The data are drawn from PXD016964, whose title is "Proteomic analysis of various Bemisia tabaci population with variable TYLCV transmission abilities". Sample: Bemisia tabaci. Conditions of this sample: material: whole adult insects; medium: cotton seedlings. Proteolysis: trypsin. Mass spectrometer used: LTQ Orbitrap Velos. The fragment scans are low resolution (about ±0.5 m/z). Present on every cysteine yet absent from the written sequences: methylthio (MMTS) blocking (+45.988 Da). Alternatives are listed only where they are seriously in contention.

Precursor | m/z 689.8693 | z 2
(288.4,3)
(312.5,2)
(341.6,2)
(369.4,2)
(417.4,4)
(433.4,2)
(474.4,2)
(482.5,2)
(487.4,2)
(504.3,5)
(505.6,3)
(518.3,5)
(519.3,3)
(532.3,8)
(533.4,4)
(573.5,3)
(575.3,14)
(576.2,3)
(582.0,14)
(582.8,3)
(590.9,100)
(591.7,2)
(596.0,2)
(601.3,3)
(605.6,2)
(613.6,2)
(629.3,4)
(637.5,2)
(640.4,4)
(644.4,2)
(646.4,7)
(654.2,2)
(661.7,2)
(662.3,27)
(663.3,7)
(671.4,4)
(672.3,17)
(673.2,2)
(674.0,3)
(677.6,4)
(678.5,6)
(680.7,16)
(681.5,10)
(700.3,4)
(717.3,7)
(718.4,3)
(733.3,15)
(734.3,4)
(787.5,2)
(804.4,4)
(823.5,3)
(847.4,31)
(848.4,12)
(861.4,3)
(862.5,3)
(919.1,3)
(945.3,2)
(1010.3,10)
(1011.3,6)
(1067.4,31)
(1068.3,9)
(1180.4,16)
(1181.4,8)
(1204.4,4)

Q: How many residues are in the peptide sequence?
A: It has 13 residues.

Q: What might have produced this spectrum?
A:
  VVLGYNASGTELR (prob. 0.99)

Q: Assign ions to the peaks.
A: y11(2+) 590.9, y8 847.4, y10 1067.4, y6 662.3, prec-18(2+) 680.7, y11 1180.4, y7 733.3, y5 575.3, y11-18(2+) 582.0, y8 M+1 848.4, y9 1010.3, y10 M+1 1068.3, b5 532.3, y11 M+1 1181.4, b7 717.3, b6 646.4, y6 M+1 663.3, y9 M+1 1011.3, a5 504.3, y4 518.3, b7-17 700.3, b8 804.4, y7 M+1 734.3, y12(2+) 640.4, b6-17 629.3, b12 1204.4, y5 M+1 576.2, b7 M+1 718.4, b9 861.4, b4 369.4

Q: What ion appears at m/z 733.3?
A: m/z: 733.3 | Ion: y7 | Description: the last 7 residues (ASGTELR), charge 1+

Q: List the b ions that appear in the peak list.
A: b4, b5, b6, b7, b8, b9 and b12.

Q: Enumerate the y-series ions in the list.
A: y4, y5, y6, y7, y8, y9, y10, y11 and y12.